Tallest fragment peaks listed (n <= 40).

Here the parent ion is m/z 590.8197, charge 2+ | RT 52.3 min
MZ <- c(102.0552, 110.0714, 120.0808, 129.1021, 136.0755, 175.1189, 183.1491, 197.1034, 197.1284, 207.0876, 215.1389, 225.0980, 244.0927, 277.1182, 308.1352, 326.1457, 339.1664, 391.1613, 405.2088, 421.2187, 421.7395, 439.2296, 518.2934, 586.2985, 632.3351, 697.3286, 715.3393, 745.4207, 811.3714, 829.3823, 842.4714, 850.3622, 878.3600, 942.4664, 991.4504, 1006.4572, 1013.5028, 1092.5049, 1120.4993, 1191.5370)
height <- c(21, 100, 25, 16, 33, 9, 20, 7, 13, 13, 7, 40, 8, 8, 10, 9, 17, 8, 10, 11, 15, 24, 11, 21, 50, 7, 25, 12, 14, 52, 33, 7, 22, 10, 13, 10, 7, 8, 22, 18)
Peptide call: [Gln->pyro-Glu]-QLNPINLTER
Match confidence: secure
Alternatives: -
Molecular formula: C51H85N15O17
Monoisotopic mass: 1179.6248 Da
Intensity explained: 28%
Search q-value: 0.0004
Residues the ladder does not order: Q1-N3, T8-E9
Ions assigned: 632.3351 -> y5, 842.4714 -> y7, 439.2296 -> internal NPIN, 102.0552 -> imm(E), 339.1664 -> b3, 421.7395 -> y7^2, 197.1284 -> a2, 745.4207 -> y6, 518.2934 -> y4, 405.2088 -> y3, 175.1189 -> y1

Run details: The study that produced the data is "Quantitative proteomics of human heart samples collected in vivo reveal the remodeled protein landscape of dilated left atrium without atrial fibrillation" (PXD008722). Organism of origin: Homo sapiens. Recorded for this sample: material: right atrium biopsy; clinical group: mitral valve regurgitation; fraction: 1. Protease used: trypsin. The spectra come from Q Exactive, and fragmentation was by HCD.